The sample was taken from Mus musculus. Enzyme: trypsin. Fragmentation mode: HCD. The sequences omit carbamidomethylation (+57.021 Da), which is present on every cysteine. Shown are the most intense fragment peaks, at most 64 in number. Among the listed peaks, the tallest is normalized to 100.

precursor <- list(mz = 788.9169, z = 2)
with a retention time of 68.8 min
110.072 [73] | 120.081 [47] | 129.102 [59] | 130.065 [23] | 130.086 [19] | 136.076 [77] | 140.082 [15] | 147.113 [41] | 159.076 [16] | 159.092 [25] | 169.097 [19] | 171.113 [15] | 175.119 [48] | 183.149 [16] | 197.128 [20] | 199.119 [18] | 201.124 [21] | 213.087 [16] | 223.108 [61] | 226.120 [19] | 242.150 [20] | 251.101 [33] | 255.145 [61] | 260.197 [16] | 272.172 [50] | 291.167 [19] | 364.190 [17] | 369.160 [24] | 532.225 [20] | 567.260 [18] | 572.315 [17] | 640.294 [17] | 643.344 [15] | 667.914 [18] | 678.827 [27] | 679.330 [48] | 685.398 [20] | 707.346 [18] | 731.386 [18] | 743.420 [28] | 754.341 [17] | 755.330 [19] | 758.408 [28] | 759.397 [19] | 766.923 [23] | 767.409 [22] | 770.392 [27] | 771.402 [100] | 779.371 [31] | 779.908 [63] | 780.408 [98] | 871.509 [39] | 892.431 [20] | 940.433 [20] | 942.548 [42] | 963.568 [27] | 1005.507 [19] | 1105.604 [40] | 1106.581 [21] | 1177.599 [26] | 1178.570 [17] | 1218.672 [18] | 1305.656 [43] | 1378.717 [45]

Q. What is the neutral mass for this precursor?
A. 1575.819 Da, which is the difference m/z − 1.00728 multiplied by 2.

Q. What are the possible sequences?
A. [Acetyl]-RCLYASVLTAQPR (0.90)

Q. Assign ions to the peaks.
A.
- 175.119: y(1)
- 272.172: y(2)
- 572.315: y(5)
- 685.398: y(6)
- 871.509: y(8)
- 942.548: y(9)
- 1105.604: y(10)
- 1218.672: y(11)
- 1378.717: y(12)
- 199.119: b(1)
- 892.431: b(7)
- 1005.507: b(8)
- 1106.581: b(9)
- 1177.599: b(10)
- 1305.656: b(11)
- 255.145: y(2)-NH3
- 779.908: precursor-H2O^2
- 780.408: precursor-NH3^2
- 136.076: imm(Y)

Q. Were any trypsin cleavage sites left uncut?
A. Yes: after R1 (1 in all).

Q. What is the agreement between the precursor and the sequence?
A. Error +0.1 ppm vs. calculated m/z 788.9168.

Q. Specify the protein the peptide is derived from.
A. Elongation factor 2 (Eef2, P58252), residues 727 to 739.

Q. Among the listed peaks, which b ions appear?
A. b1, b7, b8, b9, b10 and b11.